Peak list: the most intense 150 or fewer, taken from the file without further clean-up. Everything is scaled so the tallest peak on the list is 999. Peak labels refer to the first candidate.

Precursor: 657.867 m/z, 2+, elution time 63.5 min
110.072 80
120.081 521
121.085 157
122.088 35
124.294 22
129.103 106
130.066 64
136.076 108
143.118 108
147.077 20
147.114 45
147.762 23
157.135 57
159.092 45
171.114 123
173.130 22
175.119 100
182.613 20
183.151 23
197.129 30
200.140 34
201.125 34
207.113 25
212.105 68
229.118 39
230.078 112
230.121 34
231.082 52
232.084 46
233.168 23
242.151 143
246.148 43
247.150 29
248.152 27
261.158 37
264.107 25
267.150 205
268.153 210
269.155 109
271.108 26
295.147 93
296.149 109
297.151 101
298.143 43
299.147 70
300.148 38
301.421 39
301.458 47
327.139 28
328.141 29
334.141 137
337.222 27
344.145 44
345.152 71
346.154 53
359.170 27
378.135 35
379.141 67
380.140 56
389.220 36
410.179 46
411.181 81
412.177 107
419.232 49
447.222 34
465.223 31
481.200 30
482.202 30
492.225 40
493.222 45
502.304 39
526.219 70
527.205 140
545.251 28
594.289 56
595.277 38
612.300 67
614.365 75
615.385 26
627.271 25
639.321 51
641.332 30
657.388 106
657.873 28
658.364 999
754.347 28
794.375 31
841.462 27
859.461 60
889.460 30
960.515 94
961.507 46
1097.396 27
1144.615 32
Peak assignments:
- 147.11: y1+
- 261.16: y2+
- 389.22: y3+
- 502.30: y4+
- 615.39: y5+
- 859.46: y7+
- 960.52: y8+
- 1144.62: y10+
- 171.11: b2+
- 242.15: b3+
- 129.10: y1-H2O+
- 841.46: y7-H2O+
- 337.22: b4-H2O+
- 143.12: a2+
- 657.87: precursor++
Best match: GLAITDEILQNK (99%)
PTMs: none; Molecular formula: C57H99N15O20; Monoisotopic mass: 1313.7191 Da; Matched intensity: 14%; Backbone bonds with an ion: 9 of 11; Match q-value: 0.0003; Taxon: Danio rerio; Order taken from the database: G1-L2, D6-E7

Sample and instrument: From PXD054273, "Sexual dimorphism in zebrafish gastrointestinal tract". Sample origin: Danio rerio. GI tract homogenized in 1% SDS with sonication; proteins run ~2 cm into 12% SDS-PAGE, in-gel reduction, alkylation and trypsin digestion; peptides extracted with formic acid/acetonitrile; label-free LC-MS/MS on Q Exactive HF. Experimental condition: material: gastrointestinal tract. Protease used: trypsin. The instrument was Q Exactive HF, and the fragmentation method was HCD.